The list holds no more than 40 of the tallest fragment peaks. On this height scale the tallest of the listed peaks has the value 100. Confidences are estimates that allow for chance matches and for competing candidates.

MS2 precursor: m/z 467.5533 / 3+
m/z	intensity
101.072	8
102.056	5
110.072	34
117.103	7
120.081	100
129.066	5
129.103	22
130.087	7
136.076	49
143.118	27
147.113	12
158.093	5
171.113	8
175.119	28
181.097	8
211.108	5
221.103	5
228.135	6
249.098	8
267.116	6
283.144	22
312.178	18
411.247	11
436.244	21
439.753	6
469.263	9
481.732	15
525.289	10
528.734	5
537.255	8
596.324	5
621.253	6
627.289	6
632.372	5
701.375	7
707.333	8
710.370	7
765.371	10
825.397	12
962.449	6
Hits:
  FYQHDNANVHR: very strong
Modifications: none
Formula: C61H85N21O18
Calculated mass: 1399.6381 Da
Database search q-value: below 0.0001
Source protein: Cysteine desulfurase (sufS, Q1DD57)
Position in protein: 47-57
Precursor neutral mass: 1399.638 Da
Order not shown by the fragments: Y2-Q3
Fragment ions: immonium Q = 101.072; immonium H = 110.072; immonium F = 120.081; immonium Y = 136.076; y1-NH3 = 158.093; y1 = 175.119; a2 = 283.144; y2 = 312.178; y3 = 411.247; y8++ = 481.732; y4 = 525.289; y5 = 596.324; y10++ = 627.289; y6 = 710.370; y7 = 825.397; y8 = 962.449

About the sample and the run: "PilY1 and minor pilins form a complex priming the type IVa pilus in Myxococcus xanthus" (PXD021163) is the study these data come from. The sample was prepared from Myxococcus xanthus DK 1622. Sample conditions: strain: DK1622 derivative. Digestion protease: trypsin. Spectra were acquired on Q Exactive.